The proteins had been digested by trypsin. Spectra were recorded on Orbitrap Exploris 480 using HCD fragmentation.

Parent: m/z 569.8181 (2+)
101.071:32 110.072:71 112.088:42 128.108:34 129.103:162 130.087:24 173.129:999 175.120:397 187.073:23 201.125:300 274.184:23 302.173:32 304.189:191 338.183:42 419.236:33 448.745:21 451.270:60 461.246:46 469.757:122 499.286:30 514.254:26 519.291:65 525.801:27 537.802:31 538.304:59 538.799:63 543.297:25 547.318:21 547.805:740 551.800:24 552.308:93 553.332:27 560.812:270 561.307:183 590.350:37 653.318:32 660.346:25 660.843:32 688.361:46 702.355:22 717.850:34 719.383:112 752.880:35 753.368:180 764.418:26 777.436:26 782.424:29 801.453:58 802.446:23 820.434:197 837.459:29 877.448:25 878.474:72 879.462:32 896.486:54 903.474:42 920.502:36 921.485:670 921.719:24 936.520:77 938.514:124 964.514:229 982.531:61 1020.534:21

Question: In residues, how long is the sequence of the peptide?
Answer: A total of 9 residues.

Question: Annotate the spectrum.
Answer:
| m/z | ion |
|---|---|
| 173.129 | a2+ |
| 921.485 | y7-NH3+ |
| 175.120 | y1+ |
| 201.125 | b2+ |
| 560.812 | precursor-H2O++ |
| 964.514 | b8+ |
| 820.434 | y6-NH3+ |
| 304.189 | y4++ |
| 561.307 | precursor-NH3++ |
| 938.514 | y7+ |
| 469.757 | y7++ |
| 719.383 | y5-NH3+ |
| 936.520 | a8+ |
| 519.291 | y8++ |
| 451.270 | y3+ |
| 801.453 | b7+ |
| 688.361 | b6+ |
| 461.246 | y7-NH3++ |
| 112.088 | immonium R-NH3 |
| 338.183 | y2+ |
| 590.350 | y4-NH3+ |
| 920.502 | y7-H2O+ |
| 419.236 | y6++ |
| 302.173 | b3+ |
| 837.459 | y6+ |
| 514.254 | b5-H2O+ |
| 1020.534 | y8-NH3+ |

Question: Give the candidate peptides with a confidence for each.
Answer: TVTTERLYR
Confidence in the match: 99%